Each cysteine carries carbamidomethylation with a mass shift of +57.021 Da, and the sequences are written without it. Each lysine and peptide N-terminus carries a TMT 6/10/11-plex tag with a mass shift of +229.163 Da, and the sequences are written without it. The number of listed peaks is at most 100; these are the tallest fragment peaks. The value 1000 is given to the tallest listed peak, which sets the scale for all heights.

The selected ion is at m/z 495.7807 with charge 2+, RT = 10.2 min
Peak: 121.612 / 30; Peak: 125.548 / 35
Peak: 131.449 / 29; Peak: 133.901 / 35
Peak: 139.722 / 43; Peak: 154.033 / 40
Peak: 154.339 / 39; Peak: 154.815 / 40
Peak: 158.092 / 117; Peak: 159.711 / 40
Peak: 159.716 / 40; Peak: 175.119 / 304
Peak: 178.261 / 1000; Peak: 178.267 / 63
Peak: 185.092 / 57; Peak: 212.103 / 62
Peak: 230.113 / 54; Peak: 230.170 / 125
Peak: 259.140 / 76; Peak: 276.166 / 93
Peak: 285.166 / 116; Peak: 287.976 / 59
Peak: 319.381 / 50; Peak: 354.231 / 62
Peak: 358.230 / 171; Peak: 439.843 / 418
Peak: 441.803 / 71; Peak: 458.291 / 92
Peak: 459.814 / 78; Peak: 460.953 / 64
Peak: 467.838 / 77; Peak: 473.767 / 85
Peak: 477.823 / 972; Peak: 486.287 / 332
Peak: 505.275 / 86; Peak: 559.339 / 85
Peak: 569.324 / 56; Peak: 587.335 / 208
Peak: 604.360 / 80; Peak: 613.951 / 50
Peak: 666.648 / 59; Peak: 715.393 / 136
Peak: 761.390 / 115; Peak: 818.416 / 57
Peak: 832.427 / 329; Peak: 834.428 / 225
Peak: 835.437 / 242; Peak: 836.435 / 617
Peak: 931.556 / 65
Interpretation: GAQTQTR
Confidence in the match: 98%
Not ruled out: n/a
Mods: only the fixed ones
Chemical formula: C37[13C]4H72N13[15N]O14
Calculated mass: 989.5457 Da
Precursor mass error: +1.2 ppm
Matched intensity: 25%
Cleavages seen: 5 of 6
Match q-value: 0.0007
From protein: tRNA (adenine(58)-N(1))-methyltransferase catalytic subunit TRMT61A (Trmt61a, G3H378)
Residues: 33-39
Measured neutral mass: 989.547 Da
Explained peaks: y1 +R at 175.119, y2 +T at 276.166, y4 +TQ at 505.275, b2 +GA at 358.230, b3 +Q at 486.287, b4 +T at 587.335, b5 +Q at 715.393, y1-NH3 at 158.092, y2-NH3 at 259.140, b4-H2O at 569.324, a3 at 458.291, a4 at 559.339, intact tag at 230.170

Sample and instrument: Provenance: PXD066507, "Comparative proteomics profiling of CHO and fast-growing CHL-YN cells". The analysed material came from Cricetulus griseus. Proteins were digested with trypsin. Fragmentation by HCD; spectra measured on Orbitrap Fusion Lumos.